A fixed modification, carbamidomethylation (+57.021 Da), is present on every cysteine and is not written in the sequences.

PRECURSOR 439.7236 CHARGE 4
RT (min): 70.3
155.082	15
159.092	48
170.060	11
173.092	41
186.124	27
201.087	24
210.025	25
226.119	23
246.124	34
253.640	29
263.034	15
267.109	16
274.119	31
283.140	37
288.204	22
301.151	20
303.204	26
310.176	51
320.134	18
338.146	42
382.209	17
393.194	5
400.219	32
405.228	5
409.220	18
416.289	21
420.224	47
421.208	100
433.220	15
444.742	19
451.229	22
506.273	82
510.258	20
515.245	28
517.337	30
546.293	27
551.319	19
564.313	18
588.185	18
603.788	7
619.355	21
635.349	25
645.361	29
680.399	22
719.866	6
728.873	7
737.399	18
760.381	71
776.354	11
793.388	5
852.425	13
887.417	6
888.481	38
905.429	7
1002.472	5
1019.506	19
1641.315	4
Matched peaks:
310.18,y2 +YK
551.32,y4 +IQ
737.40,y5 +W
852.43,y6 +D
301.15,b3 +DGK
400.22,b4 +V
515.25,b5 +D
776.35,b7 +FN
420.22,y3-H2O
421.21,y3-NH3
283.14,b3-H2O
382.21,b4-H2O
159.09,W immonium
Assignment: DGKVDFNKDWIQYK (0.99)
Explained intensity: 31%
Bond coverage: 8 of 13
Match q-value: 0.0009
Protein match: Fibrinogen gamma chain (fgg, A0A1S3RF10)
Protein positions: 218-231

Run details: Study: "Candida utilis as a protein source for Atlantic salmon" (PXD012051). This sample is of Salmo salar origin. Experimental condition: material: blood plasma. Cleavage enzyme: trypsin. Which instrument? Q Exactive.